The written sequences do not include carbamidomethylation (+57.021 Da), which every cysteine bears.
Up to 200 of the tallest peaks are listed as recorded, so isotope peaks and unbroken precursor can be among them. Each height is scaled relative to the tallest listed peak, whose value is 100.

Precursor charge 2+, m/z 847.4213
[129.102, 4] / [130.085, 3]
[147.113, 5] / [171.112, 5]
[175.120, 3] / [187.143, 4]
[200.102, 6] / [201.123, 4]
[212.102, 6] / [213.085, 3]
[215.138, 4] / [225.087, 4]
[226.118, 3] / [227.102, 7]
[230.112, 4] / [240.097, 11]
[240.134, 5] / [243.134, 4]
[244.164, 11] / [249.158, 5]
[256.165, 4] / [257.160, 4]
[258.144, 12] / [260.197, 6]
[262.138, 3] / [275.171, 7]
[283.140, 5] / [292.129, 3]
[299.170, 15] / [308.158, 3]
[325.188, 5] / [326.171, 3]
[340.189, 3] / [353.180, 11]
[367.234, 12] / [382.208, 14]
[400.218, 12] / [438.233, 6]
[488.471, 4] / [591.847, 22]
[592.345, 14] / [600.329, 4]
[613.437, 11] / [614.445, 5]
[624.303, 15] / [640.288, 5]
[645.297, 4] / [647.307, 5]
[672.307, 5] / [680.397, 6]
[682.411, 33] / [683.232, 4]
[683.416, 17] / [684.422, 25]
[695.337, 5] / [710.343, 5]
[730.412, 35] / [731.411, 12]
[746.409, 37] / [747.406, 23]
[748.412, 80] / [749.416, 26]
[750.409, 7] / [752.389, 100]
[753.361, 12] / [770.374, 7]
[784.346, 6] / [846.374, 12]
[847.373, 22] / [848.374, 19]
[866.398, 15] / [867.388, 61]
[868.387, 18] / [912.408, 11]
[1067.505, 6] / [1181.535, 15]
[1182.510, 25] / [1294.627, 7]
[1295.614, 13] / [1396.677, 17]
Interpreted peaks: y8 (866.40), b3 (299.17), y11 (1181.54), b4-18 (382.21), y14-18^2 (753.36), y2-17 (258.14), b4 (400.22), y2 (275.17), y12 (1294.63), y3 (438.23), y1 (147.11), b2 (171.11), y6 (695.34), y1-18 (129.10), y2-18 (257.16), y1-17 (130.09)
Sequence: VAQTLDSINGGEAYQK, probability 0.99
PTMs: none; Monoisotopic mass: 1692.8319 Da; Precursor error: -2.3 ppm; Matched intensity: 14%; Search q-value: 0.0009; Precursor neutral mass: 1692.828 Da; Order not fixed by the main ion series: V1-A2, D6-I8, N9-G10, G11-A13

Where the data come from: Protease: trypsin. The mass spectrometer used was Q Exactive HF, with HCD as the fragmentation method.